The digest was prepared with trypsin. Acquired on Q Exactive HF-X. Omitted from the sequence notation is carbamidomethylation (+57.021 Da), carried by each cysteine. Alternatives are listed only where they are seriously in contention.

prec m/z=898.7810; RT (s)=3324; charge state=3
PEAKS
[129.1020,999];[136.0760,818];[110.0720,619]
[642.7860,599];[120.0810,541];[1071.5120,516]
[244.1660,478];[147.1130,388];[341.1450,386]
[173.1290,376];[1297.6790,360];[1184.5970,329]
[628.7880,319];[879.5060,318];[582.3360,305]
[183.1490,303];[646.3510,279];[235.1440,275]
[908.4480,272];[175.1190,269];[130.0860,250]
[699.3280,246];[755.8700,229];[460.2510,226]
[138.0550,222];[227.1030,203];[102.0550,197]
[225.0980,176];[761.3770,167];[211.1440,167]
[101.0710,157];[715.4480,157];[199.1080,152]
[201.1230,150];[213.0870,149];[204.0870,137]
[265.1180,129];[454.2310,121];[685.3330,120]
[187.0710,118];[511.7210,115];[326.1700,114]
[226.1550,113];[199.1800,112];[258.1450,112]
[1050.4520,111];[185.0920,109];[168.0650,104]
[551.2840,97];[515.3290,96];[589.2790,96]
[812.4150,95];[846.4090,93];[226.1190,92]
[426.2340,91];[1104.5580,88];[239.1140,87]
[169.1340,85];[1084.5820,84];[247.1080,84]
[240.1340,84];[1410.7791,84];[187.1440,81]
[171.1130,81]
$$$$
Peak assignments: 102.06 E immonium, 110.07 H immonium, 120.08 F immonium, 136.08 Y immonium, 171.11 internal-PT-CO, 175.12 y1+, 187.07 internal-EG, 199.11 internal-PT, 225.10 internal-SH, 235.14 a2+, 460.25 y4+, 642.79 b11++, 646.35 y6+, 699.33 b12++, 755.87 b13++, 761.38 y7+, 812.42 b14++, 908.45 y8+, 1050.45 b9+, 1071.51 y9+, 1104.56 y19++, 1184.60 y10+, 1297.68 y11+
ID: YVSHFETEGPHILLYFDSVPTSR (99%)
Molecular formula: C125H180N30O37 | Precursor mass error: +3.2 ppm | Bond coverage: 11 of 22 | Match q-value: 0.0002 | Observed mass: 2693.321 Da | Residues the ladder does not order: Y1-H4, F5-G9, P10-H11, S18-V19, P20-S22